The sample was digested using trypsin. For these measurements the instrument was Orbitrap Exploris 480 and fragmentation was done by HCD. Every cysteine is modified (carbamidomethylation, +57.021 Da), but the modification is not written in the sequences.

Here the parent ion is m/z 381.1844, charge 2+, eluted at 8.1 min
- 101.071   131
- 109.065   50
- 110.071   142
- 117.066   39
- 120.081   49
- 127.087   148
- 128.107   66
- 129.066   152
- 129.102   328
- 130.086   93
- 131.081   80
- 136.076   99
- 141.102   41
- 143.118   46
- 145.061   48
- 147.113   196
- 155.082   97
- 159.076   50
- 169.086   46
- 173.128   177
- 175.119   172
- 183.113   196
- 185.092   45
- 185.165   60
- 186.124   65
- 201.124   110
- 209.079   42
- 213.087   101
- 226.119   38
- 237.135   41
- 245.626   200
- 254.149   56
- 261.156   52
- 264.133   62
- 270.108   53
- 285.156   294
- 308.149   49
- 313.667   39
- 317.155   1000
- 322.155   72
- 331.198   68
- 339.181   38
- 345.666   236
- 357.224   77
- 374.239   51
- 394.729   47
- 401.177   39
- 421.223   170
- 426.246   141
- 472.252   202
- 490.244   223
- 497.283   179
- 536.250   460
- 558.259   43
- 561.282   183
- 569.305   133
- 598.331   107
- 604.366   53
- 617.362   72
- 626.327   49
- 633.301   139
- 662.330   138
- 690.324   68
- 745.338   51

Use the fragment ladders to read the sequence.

The precursor's neutral mass is 760.354 Da, given m/z 381.1844 and charge 2+.

y series read C-terminus first; origin at water plus a proton (19.018):
y1 175.119: +156.101 = R
y2 322.155: +147.036 = M(+15.99)
y3 421.223: +99.068 = V
y4 536.250: +115.027 = D
y5 633.301: +97.051 = P
y6 690.324: +57.023 = G
The whole peptide (MH+) lies 71.04 above the last y ion, matching A

The b ions, taken from the N-terminus, build up from a proton (1.007):
b 129.066: +128.059 = a gap that could be Q, or A + G
b 226.119: +97.053 = P

The peptide matched here is AGPDVM(+15.99)R; its mass is calculated as 760.354 Da.

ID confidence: 0.99
Ions assigned: 317.155 = y5(2+), 536.250 = y4, 285.156 = y5-CH4SO(2+), 345.666 = y6(2+), 472.252 = y4-CH4SO, 175.119 = y1, 421.223 = y3, 129.066 = b2, 633.301 = y5, 569.305 = y5-CH4SO, 101.071 = a2, 357.224 = y3-CH4SO, 322.155 = y2, 690.324 = y6, 270.108 = GPD internal, 626.327 = y6-CH4SO, 308.149 = y5-H2O(2+), 313.667 = y6-CH4SO(2+), 226.119 = b3